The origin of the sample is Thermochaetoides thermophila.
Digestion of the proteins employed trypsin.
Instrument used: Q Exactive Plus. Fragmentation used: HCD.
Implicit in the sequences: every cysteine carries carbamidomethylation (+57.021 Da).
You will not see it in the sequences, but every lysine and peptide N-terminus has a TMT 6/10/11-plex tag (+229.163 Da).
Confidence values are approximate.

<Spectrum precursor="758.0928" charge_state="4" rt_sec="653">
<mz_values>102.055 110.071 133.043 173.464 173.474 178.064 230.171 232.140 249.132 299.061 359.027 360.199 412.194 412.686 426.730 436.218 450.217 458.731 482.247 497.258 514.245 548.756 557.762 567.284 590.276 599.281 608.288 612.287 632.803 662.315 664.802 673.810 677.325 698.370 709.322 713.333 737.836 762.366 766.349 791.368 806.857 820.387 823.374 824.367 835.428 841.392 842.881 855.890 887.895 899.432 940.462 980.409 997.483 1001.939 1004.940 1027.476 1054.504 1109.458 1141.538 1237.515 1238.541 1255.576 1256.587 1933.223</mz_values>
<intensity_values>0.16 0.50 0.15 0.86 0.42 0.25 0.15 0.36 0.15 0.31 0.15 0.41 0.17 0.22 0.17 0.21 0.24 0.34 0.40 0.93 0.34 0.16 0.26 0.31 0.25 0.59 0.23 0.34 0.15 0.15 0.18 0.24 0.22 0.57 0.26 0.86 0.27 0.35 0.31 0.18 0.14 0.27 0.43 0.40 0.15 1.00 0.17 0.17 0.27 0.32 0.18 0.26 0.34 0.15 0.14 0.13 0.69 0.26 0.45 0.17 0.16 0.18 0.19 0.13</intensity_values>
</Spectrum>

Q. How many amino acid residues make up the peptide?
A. It contains 27 residues.

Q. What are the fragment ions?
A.
y2 +GR	232.140
y3 +Q	360.199
y4 +H	497.258
y4++	249.132
y5 +D	612.287
y6 +T	713.333
y7 +Q	841.392
y8 +V	940.462
y9 +G	997.483
y10 +G	1054.504
y11 +S	1141.538
y12 +N	1255.576
y16++	806.857
y20++	1001.939
b5	762.366
b6 +H	899.432
b6++	450.217
b7 +Q	1027.476
b7++	514.245
b8++ +S	557.762
b9++ +T	608.288
b10++ +M	673.810
b11++ +A	709.322
b12++ +G	737.836
b13++ +G	766.349
b14++ +N	823.374
b15++ +E	887.895
y7-NH3	824.367
y7-H2O++	412.194
y7-NH3++	412.686
y12-NH3	1238.541
b5-CH4SO	698.370
b6-CH4SO	835.428
b8-H2O++	548.756
b9-H2O++	599.281
b10-H2O++	664.802
immonium E	102.055
immonium H	110.071
intact tag	230.171
y12 13C	1256.587

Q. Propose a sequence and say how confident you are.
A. M(ox)NVGDHQSTMAGGNENSGGVQTDHQGR (prob. 99%)